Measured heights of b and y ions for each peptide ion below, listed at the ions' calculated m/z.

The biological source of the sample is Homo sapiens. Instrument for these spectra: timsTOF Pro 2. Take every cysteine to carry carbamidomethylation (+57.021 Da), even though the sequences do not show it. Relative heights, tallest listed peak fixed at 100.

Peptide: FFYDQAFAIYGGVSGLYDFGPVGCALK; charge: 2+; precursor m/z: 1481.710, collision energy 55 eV
<pre>
295.144=42 [b2]
573.234=18 [b4]
948.497=100 [y9]
1063.524=60 [y10]
1483.725=18 [y14]
</pre>

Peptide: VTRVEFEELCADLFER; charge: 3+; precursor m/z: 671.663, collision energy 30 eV
<pre>
201.123=12 [b2]
304.162=13 [y2]
357.224=10 [b3]
431.227=24 [b7^2]
451.230=43 [y3]
455.708=39 [y7^2]
456.293=19 [b4]
495.748=56 [b8^2]
512.250=48 [y8^2]
552.290=22 [b9^2]
564.314=34 [y4]
585.336=38 [b5]
632.306=32 [b10^2]
641.293=10 [y10^2]
667.824=22 [b11^2]
679.341=100 [y5]
714.827=11 [y11^2]
732.404=39 [b6]
750.378=52 [y6]
861.446=9 [b7]
910.409=56 [y7]
957.457=9 [y15^2]
990.489=75 [b8]
1023.493=10 [y8]
1103.573=40 [b9]
1152.535=5 [y9]
1263.604=4 [b10]
1449.668=17 [b12]
</pre>

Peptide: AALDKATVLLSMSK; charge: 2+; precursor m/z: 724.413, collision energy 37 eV
<pre>
365.185=94 [y3]
371.193=100 [b4]
452.217=35 [y4]
499.287=36 [b5]
565.301=62 [y5]
570.325=16 [b6]
678.385=77 [y6]
777.454=29 [y7]
878.502=35 [y8]
883.525=36 [b9]
949.539=68 [y9]
1077.634=33 [y10]
1083.641=16 [b11]
</pre>

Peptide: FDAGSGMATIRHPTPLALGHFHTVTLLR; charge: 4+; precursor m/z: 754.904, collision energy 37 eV
<pre>
263.103=77 [b2]
288.203=45 [y2]
334.140=31 [b3]
391.161=56 [b4]
401.287=83 [y3]
420.259=59 [y7^2]
478.193=15 [b5]
493.793=45 [y8^2]
502.335=74 [y4]
535.215=13 [b6]
562.322=13 [y9^2]
590.833=85 [y10^2]
601.403=13 [y5]
622.796=53 [b12^2]
647.375=100 [y11^2]
682.893=13 [y12^2]
702.451=58 [y6]
739.436=29 [y13^2]
787.962=45 [y14^2]
838.486=68 [y15^2]
839.510=65 [y7]
887.012=38 [y16^2]
918.975=95 [b18^2]
947.486=29 [b19^2]
986.578=13 [y8]
1033.592=13 [y18^2]
1107.525=13 [b11]
1123.637=64 [y9]
1176.177=82 [y21^2]
1180.659=35 [y10]
1244.584=33 [b12]
1364.780=33 [y12]
1675.964=60 [y15]
</pre>

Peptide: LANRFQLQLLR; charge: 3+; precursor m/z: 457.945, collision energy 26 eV
<pre>
288.203=12 [y2]
301.674=38 [b5^2]
401.287=30 [y3]
455.272=24 [b4]
486.275=68 [b8^2]
529.346=63 [y4]
537.333=21 [y8^2]
594.354=88 [y9^2]
629.873=100 [y10^2]
642.430=26 [y5]
730.399=20 [b6]
770.488=43 [y6]
843.484=39 [b7]
</pre>

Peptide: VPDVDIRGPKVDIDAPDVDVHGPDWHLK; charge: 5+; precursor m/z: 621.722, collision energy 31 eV
<pre>
312.155=18 [b3]
397.256=15 [y3]
398.211=70 [y6^2]
411.224=38 [b4]
495.251=80 [y8^2]
526.251=33 [b5]
544.785=100 [y9^2]
583.335=33 [y4]
646.354=79 [b12^2]
651.833=17 [y11^2]
709.347=18 [y12^2]
757.873=61 [y13^2]
795.415=39 [y6]
795.436=39 [b7]
852.436=86 [y7]
852.457=45 [b8]
989.495=35 [y8]
1088.564=64 [y9]
1203.591=20 [y10]
1417.686=33 [y12]
</pre>

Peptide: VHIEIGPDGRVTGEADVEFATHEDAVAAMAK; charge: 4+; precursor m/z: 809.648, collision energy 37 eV
<pre>
237.135=65 [b2]
349.190=40 [y3]
350.219=92 [b3]
420.228=53 [y4]
479.261=80 [b4]
491.265=41 [y5]
521.753=75 [y10^2]
537.788=39 [b10^2]
572.277=23 [y11^2]
587.322=42 [b11^2]
590.333=36 [y6]
592.345=72 [b5]
607.795=34 [y12^2]
649.367=11 [b6]
661.370=57 [y7]
681.330=36 [y13^2]
730.878=43 [b14^2]
766.397=44 [b15^2]
776.397=30 [y8]
795.385=29 [y15^2]
823.910=34 [b16^2]
861.446=26 [b8]
873.444=77 [b17^2]
888.417=46 [y17^2]
905.440=100 [y9]
918.468=34 [b9]
937.966=35 [b18^2]
1011.500=12 [b19^2]
1042.499=37 [y10]
1097.542=36 [b21^2]
1143.546=9 [y11]
1214.583=25 [y12]
1230.593=11 [b23^2]
1322.619=27 [y26^2]
1323.625=36 [b25^2]
1379.161=47 [y27^2]
</pre>

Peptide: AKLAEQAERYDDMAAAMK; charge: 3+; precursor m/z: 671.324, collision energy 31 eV
<pre>
278.153=32 [y2]
313.223=61 [b3]
349.190=24 [y3]
420.228=32 [y4]
426.683=35 [y8^2]
491.265=25 [y5]
499.275=34 [b9^2]
513.303=59 [b5]
586.265=15 [y10^2]
622.305=34 [y6]
638.320=16 [b11^2]
650.787=30 [y11^2]
686.305=18 [y12^2]
695.833=13 [b12^2]
737.332=34 [y7]
750.334=100 [y13^2]
761.354=14 [b13^2]
796.872=18 [b14^2]
814.856=38 [y14^2]
832.391=36 [b15^2]
841.441=7 [b8]
850.374=56 [y15^2]
852.359=36 [y8]
867.909=8 [b16^2]
906.916=57 [y16^2]
997.543=47 [b9]
1015.422=24 [y9]
1171.523=16 [y10]
</pre>

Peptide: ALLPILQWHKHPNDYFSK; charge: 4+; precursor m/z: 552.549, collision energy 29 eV
<pre>
234.145=43 [y2]
381.213=49 [y3]
435.703=36 [y7^2]
504.233=22 [y8^2]
544.277=39 [y4]
568.280=100 [y9^2]
636.810=52 [y10^2]
659.304=47 [y5]
850.421=53 [y13^2]
870.399=54 [y7]
906.963=72 [y14^2]
955.489=26 [y15^2]
1135.553=10 [y9]
</pre>

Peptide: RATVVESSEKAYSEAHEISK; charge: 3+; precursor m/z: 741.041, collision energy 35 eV
<pre>
347.229=14 [y3]
476.271=66 [y4]
527.330=32 [b5]
579.809=71 [b11^2]
613.330=38 [y5]
631.822=32 [y11^2]
656.373=34 [b6]
661.341=13 [b12^2]
684.367=28 [y6]
696.344=78 [y12^2]
704.857=28 [b13^2]
743.405=47 [b7]
783.376=28 [y14^2]
813.410=25 [y7]
830.437=33 [b8]
873.426=55 [b16^2]
900.442=43 [y8]
937.948=100 [b17^2]
959.479=47 [b9]
994.490=11 [b18^2]
997.489=30 [y18^2]
1063.505=66 [y9]
1087.574=25 [b10]
1134.543=57 [y10]
1262.638=12 [y11]
1537.749=11 [b14]
</pre>

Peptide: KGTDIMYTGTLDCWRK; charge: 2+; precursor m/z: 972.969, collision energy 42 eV
<pre>
402.198=98 [b4]
489.293=100 [y3]
515.282=100 [b5]
646.323=52 [b6]
649.324=100 [y4]
809.386=52 [b7]
910.434=23 [b8]
978.483=85 [y7]
1068.503=94 [b10]
1136.552=52 [y9]
1181.587=90 [b11]
1296.614=19 [b12]
</pre>